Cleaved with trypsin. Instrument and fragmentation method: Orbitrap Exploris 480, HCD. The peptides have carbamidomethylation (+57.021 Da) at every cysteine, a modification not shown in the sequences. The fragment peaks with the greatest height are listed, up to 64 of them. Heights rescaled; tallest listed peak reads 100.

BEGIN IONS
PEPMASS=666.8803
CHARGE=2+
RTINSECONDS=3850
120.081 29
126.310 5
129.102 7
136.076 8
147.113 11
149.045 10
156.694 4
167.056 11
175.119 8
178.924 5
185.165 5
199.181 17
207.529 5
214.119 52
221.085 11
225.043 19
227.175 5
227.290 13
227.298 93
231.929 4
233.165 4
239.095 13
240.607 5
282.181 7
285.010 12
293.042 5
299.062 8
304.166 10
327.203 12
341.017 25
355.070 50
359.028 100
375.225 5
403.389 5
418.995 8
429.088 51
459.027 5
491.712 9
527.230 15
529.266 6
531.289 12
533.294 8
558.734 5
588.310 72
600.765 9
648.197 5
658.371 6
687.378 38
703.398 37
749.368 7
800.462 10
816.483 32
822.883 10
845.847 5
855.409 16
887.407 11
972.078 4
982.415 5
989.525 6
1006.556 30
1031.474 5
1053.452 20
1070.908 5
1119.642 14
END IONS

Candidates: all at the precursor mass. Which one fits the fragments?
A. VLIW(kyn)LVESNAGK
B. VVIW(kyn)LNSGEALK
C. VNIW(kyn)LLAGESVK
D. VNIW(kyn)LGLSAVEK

It is D, VNIW(kyn)LGLSAVEK. In terms of matched b and y ions, the counts are 1 for A, 1 for B, 7 for C and 11 for D.

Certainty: 0.90
Identified fragments:
129.10,y1-H2O
147.11,y1
214.12,b2
327.20,b3
375.23,y3
533.29,y5
658.37,precursor-NH3²⁺
687.38,b6
703.40,y7
800.46,b7
816.48,y8
989.53,y9-NH3
1006.56,y9
1119.64,y10